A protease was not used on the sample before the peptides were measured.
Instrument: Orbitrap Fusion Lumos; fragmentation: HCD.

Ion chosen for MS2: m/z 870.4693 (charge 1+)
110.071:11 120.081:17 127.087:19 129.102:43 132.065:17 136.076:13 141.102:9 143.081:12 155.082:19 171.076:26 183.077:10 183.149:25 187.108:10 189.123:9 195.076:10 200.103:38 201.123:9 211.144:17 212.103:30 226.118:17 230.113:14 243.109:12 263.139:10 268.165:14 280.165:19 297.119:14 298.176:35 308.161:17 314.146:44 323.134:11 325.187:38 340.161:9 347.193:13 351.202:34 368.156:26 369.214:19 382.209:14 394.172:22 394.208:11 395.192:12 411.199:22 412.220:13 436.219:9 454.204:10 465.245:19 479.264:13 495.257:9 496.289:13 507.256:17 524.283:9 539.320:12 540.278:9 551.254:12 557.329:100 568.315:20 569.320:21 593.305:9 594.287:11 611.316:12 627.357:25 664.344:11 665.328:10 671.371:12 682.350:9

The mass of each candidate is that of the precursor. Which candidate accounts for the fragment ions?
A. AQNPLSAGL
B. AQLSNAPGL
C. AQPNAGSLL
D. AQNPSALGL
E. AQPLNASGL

The answer is A. Match counts for b and y ions: 10 for A, 4 for B, 3 for C, 7 for D and 6 for E.

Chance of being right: 0.99
Fragment annotation: 189.12 = y2, 347.19 = y4, 557.33 = y6, 671.37 = y7, 200.10 = b2, 314.15 = b3, 411.20 = b4, 524.28 = b5, 611.32 = b6, 682.35 = b7, 539.32 = y6-18, 394.17 = b4-17, 507.26 = b5-17, 593.31 = b6-18, 594.29 = b6-17, 664.34 = b7-18, 665.33 = b7-17, 496.29 = a5, 280.17 = internal-PLS-18, 298.18 = internal-PLS, 325.19 = internal-NPL, 340.16 = internal-QNP, 369.21 = internal-PLSA, 412.22 = internal-NPLS